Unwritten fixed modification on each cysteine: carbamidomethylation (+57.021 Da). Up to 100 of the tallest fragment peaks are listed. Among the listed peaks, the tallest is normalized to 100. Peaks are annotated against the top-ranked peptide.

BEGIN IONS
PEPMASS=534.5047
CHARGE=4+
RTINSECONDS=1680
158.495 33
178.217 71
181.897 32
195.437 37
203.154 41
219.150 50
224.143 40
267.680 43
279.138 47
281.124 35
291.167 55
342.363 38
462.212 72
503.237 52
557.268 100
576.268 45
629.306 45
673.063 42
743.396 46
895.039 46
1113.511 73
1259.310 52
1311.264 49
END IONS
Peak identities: y3 = 291.167; y5 = 557.268; y5++ = 279.138; y10 = 1113.511; b7++ = 462.212; b9++ = 576.268; b12+++ = 503.237
Suggested sequence: VSHW(+31.99)PHFVEIDQAHESGK
Match confidence: doubtful

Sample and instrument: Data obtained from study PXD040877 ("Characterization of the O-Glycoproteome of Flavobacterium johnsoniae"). Taxon: Flavobacterium johnsoniae UW101. Conditions of this sample: strain: UW101; extract: SDS-PAGE gel bands, trypsin digest. The enzyme used for digestion was trypsin. The instrument in this experiment was Orbitrap Fusion Lumos.